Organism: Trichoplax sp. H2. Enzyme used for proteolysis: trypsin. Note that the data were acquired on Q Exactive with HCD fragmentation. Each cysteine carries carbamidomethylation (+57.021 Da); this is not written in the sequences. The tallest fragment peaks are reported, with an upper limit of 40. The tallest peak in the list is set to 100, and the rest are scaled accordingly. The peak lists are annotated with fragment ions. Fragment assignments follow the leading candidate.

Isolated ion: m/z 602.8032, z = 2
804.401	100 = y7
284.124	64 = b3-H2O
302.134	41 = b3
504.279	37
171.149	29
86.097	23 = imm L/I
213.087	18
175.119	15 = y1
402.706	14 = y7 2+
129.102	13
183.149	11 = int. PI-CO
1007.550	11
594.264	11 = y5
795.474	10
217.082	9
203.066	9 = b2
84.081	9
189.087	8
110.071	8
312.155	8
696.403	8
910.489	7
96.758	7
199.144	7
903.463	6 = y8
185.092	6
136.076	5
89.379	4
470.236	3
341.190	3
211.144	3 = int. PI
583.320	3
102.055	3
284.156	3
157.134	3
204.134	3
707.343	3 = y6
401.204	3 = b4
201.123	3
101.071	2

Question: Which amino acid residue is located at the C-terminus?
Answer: Arginine, symbol R.

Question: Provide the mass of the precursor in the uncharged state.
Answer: Subtract 1.00728 from the m/z and multiply the result by 2: 1203.592 Da.

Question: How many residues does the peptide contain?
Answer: It contains 11 residues.

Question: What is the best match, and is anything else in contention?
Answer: DSVVPITTGCR
Certainty: very strong
Likely also present: VVPDVLLEHGK [z=2] - b2 199.14 | y2 204.13 | y3 341.19 | y4 470.24 | y5 583.32 | y6 696.40 | y7 795.47 | y9 1007.55